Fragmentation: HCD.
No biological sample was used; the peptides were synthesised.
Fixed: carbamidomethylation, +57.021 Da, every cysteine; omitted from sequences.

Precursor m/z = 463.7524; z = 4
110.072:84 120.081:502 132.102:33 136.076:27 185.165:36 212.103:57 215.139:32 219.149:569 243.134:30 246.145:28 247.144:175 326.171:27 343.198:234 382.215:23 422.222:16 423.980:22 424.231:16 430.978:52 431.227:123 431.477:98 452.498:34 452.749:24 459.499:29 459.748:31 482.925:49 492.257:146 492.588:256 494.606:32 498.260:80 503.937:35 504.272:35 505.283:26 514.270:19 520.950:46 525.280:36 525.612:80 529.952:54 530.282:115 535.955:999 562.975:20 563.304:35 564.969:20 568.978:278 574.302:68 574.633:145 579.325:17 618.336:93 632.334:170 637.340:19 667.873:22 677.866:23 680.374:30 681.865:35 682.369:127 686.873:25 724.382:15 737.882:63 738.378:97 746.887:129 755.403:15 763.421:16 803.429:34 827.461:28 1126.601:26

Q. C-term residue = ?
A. Leucine or isoleucine, written L/I.

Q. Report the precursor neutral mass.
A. 1850.980 Da, found by subtracting 1.00728 from the m/z and multiplying the difference by 4.

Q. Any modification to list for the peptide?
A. None to report.

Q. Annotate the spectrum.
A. immonium H at 110.072, immonium F at 120.081, y1 at 132.102, immonium Y at 136.076, int. PN at 212.103, int. LE-CO at 215.139, a2 at 219.149, int. LE at 243.134, y2 at 246.145, b2 at 247.144, y3-NH3 at 326.171, y3 at 343.198, y7²⁺ at 422.222, precursor-NH3⁴⁺ at 459.499, precursor-NH3⁴⁺ isotope at 459.748, y12³⁺ at 498.260, b12³⁺ at 503.937, b12³⁺ isotope at 504.272, b8²⁺ at 505.283, y13³⁺ at 535.955, y14³⁺ at 568.978, b14³⁺ at 574.302, y5 at 579.325, b10²⁺ at 637.340, b11-H2O²⁺ at 677.866, y6 at 680.374, y11²⁺ at 682.369, b11²⁺ at 686.873, y12-H2O²⁺ at 737.882, y12-NH3²⁺ at 738.378, y12²⁺ at 746.887, b12²⁺ at 755.403, y13²⁺ at 803.429

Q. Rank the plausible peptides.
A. FVLENLRHYTVHPNL 99%

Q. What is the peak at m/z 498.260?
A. That's y12³⁺ at m/z 498.260, in other words the last 12 residues (ENLRHYTVHPNL), charge 3+.